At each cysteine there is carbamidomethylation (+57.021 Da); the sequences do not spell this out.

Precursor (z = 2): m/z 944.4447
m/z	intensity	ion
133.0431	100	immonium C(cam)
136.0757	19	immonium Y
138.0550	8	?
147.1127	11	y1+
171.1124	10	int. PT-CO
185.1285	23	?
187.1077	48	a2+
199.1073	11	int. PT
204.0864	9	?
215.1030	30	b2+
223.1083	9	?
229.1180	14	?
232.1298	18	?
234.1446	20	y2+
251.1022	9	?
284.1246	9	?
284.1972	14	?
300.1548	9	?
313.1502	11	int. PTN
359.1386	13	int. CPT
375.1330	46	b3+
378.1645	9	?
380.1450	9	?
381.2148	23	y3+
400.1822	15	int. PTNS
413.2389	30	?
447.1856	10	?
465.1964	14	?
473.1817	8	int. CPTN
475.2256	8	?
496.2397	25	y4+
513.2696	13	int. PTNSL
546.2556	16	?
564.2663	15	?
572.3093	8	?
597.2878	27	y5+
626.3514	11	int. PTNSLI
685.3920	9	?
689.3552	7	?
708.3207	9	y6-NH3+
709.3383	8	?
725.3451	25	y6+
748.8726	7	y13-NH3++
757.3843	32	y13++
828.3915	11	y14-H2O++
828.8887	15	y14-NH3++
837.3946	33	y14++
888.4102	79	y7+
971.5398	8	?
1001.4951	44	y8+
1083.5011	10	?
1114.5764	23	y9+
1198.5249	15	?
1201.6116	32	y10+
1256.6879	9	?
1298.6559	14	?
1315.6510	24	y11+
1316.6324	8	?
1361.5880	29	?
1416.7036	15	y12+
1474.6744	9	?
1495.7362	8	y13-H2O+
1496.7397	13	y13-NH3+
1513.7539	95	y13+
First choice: DVCPTNSLIYQTDFSK (confidence 99%)
Modifications: only the fixed ones
Theoretical neutral mass: 1886.8720 Da
Error: +1.5 ppm
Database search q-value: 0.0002
Protein: Cartilage oligomeric matrix protein (PSYICH_LOCUS14746, A0A9P0D3E7)
Protein positions: 809-824
Protein's organism: Psylliodes chrysocephalus
Neutral mass: 1886.875 Da

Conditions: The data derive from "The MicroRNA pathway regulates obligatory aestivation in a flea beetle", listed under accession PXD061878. The sample was prepared from Psylliodes chrysocephalus. Sample conditions: material: whole body, adult females (pool of 4). The protease here was trypsin. Fragment spectra were generated by HCD and measured on Q Exactive.